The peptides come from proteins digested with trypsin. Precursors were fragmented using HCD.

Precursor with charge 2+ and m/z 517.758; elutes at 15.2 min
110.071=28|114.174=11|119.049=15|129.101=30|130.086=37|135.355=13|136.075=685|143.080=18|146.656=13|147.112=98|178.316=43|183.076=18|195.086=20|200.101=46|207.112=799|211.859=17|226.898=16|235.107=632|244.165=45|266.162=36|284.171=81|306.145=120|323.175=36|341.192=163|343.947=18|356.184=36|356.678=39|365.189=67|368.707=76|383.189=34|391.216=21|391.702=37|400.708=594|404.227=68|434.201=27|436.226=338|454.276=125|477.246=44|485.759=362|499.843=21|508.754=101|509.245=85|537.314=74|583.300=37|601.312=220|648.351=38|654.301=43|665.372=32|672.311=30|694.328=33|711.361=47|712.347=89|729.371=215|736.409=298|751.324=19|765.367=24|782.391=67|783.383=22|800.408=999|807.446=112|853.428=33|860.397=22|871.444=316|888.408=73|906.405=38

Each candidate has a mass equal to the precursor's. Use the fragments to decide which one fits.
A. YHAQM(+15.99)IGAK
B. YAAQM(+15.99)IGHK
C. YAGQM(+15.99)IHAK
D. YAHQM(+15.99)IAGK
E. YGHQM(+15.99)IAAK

B fits best. Matched b and y ions: 4 for A, 16 for B, 7 for C, 7 for D and 4 for E.

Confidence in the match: 99%
Peak labels: y1 at 147.112, y2 at 284.171, y3 at 341.192, y4 at 454.276, y5 at 601.312, y6 at 729.371, y6++ at 365.189, y7 at 800.408, y7++ at 400.708, y8 at 871.444, y8++ at 436.226, b2 at 235.107, b3 at 306.145, b4 at 434.201, b6 at 694.328, b8 at 888.408, y1-H2O at 129.101, y1-NH3 at 130.086, y2-H2O at 266.162, y5-CH4SO at 537.314, y6-CH4SO at 665.372, y6-NH3 at 712.347, y6-NH3++ at 356.678, y7-CH4SO at 736.409, y7-NH3 at 783.383, y7-CH4SO++ at 368.707, y8-CH4SO at 807.446, y8-CH4SO++ at 404.227, a2 at 207.112, parent-CH4SO++ at 485.759, parent-H2O++ at 508.754, parent-NH3++ at 509.245, internal AA at 143.080, internal GH at 195.086, internal AQ at 200.101, immonium H at 110.071, immonium Y at 136.075